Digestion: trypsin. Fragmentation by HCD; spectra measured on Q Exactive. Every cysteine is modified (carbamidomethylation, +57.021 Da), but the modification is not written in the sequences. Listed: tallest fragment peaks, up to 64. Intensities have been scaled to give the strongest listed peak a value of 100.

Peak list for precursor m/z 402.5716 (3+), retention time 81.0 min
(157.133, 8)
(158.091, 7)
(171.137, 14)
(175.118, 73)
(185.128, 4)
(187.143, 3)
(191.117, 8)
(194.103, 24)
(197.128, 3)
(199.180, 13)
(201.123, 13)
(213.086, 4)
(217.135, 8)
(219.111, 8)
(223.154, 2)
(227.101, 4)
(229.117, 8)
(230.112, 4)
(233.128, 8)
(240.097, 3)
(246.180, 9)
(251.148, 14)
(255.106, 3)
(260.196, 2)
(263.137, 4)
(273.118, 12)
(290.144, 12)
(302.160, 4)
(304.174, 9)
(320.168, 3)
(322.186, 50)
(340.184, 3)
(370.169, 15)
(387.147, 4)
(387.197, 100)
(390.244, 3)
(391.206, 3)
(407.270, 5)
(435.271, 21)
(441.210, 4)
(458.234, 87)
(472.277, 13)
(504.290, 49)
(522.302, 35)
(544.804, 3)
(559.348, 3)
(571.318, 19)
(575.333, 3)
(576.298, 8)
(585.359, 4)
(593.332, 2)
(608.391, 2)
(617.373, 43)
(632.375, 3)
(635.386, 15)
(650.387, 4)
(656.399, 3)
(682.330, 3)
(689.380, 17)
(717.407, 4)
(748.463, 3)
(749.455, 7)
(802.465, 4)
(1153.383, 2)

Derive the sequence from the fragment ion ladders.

Given a precursor m/z of 402.5716 and a charge of 3+, the neutral mass equals 1204.693 Da.

y ions read from the C-terminal end; the starting point is water plus a proton (19.018):
y1 175.118: +156.100 = R
y2 290.144: +115.026 = D
y3 387.197: +97.053 = P
y4 458.234: +71.037 = A
y5 571.318: +113.084 = L/I
Whole peptide (MH+) minus the last y ion: 634.38 = unidentified residues

b ions read from the N-terminal end; the starting point is a proton (1.007):
b2 185.128: +184.121 = possibly A + L/I
b3 322.186: +137.058 = H
b4 435.271: +113.085 = L/I
b5 522.302: +87.031 = S
b6 635.386: +113.084 = L/I
b7 748.463: +113.077 = L/I

These steps get as far as {184.121}HLSLLAPDR, leaving the gaps open. Any L could be I.

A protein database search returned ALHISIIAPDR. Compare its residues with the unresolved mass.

184.121: AL, 184.121 by calculation
Peptide mass: 1204.693 Da (calculated).

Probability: 99%
Ion assignments: 175.118 (y(1)), 290.144 (y(2)), 387.197 (y(3)), 194.103 (y(3)²⁺), 458.234 (y(4)), 571.318 (y(5)), 185.128 (b(2)), 322.186 (b(3)), 435.271 (b(4)), 522.302 (b(5)), 635.386 (b(6)), 748.463 (b(7)), 158.091 (y(1)-NH3), 273.118 (y(2)-NH3), 370.169 (y(3)-NH3), 441.210 (y(4)-NH3), 304.174 (b(3)-H2O), 504.290 (b(5)-H2O), 617.373 (b(6)-H2O), 157.133 (a(2)), 201.123 (int IS), 213.086 (int PD), 223.154 (int LH-CO), 251.148 (int LH)